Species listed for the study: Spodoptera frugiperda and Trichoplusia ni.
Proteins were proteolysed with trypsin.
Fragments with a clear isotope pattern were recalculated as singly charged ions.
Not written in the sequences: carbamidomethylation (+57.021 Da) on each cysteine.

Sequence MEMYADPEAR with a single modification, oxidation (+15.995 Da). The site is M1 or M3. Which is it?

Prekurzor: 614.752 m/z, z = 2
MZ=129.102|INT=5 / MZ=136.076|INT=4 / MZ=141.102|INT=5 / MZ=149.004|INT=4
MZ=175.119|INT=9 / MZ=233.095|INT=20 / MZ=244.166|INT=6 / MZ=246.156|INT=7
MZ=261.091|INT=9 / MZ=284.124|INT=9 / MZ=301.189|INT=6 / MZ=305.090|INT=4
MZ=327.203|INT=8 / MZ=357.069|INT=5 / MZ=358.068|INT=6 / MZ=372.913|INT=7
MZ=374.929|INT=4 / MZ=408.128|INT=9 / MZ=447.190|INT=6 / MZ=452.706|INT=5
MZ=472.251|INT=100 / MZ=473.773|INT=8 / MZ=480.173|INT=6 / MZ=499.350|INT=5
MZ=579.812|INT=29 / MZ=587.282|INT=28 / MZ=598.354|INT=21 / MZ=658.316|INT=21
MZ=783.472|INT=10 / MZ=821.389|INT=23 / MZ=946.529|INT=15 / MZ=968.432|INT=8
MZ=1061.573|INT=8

Judged by b2 at 261.091 and y8 at 968.432, the fit is to M3 and not to M1. The site is M3, and the peptide is written MEM[+15.9949]YADPEAR.

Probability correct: 98%
Peaks accounted for:
imm Y: 136.076
y1: 175.119
a2: 233.095
y2: 246.156
b2: 261.091
internal-ADP: 284.124
b3: 408.128
internal-YADP: 447.190
y4: 472.251
y5: 587.282
y6: 658.316
y7: 821.389
y8: 968.432